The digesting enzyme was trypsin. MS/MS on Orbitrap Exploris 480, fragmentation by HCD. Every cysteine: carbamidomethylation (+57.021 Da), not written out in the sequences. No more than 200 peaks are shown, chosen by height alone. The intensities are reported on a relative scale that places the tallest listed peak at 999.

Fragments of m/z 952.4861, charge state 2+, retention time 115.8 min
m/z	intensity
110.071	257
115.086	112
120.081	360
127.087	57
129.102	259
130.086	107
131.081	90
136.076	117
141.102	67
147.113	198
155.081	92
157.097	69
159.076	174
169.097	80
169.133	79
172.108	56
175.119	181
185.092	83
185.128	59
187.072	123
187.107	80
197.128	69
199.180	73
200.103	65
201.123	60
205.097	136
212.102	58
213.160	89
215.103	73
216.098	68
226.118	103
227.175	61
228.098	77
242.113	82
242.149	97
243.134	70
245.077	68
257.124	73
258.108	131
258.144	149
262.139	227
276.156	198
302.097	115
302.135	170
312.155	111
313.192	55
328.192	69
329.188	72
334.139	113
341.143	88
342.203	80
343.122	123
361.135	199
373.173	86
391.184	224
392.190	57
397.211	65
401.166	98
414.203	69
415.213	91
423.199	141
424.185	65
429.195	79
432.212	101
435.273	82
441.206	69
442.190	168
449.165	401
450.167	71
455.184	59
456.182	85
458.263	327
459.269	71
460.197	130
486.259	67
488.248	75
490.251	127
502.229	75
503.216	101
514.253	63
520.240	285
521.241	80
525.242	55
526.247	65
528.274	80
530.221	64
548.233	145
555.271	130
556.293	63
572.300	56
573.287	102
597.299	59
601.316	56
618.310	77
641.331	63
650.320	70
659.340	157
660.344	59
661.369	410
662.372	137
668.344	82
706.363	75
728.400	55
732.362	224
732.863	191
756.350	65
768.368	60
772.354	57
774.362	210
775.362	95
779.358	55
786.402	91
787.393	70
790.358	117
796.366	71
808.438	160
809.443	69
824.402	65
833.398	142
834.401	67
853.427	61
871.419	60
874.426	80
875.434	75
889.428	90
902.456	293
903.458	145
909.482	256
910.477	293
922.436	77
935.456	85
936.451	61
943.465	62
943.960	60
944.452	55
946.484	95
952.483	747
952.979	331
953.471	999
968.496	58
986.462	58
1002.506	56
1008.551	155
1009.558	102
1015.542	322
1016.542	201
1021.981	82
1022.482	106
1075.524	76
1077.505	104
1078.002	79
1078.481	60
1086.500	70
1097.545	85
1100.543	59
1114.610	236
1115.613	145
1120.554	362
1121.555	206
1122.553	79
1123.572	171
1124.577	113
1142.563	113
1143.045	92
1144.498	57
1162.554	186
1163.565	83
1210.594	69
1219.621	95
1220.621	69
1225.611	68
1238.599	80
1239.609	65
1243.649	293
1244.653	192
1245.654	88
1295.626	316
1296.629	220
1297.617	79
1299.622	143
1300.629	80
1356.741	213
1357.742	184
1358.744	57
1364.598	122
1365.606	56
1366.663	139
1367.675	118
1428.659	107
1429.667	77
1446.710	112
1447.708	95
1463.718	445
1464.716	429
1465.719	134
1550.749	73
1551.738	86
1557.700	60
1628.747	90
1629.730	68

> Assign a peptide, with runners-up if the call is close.
1) FGEDVLEVIKDSNPVDK	high

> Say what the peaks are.
120.08	immonium F
129.10	y1-H2O+
130.09	y1-NH3+
147.11	y1+
205.10	b2+
262.14	y2+
302.10	GED internal
312.16	PVD internal
334.14	b3+
342.20	VLE internal
401.17	GEDV internal
449.17	b4+
450.17	b4+ iso1
458.26	y4+
459.27	y4+ iso1
520.24	a5+
521.24	a5+ iso1
530.22	b5-H2O+
548.23	b5+
555.27	y5-NH3+
572.30	y5+
659.34	y6+
660.34	y6+ iso1
728.40	y13++
756.35	y7-H2O+
772.35	b7-H2O+
774.36	y7+
775.36	y7+ iso1
790.36	b7+
871.42	b8-H2O+
889.43	b8+
902.46	y8+
903.46	y8+ iso1
952.48	parent++
952.98	parent++ iso1
1002.51	b9+
1015.54	y9+
1016.54	y9+ iso1
1114.61	y10+
1115.61	y10+ iso1
1243.65	y11+
1244.65	y11+ iso1
1245.65	y11+ iso2
1356.74	y12+
1357.74	y12+ iso1
1358.74	y12+ iso2
1446.71	b13+
1447.71	b13+ iso1
Further peaks fit a co-eluting peptide: GTSDVLLQAETLAEEHSELSQQVDEK (3+), giving b2+ 159.08, y2+ 276.16, b4+ 361.14, y3+ 391.18, y4+ 490.25, b6+ 573.29, y5+ 618.31, y7+ 833.40, y8+ 946.48, y9+ 1075.52, y10+ 1162.55, y11+ 1299.62, y12+ 1428.66, y13+ 1557.70, y14+ 1628.75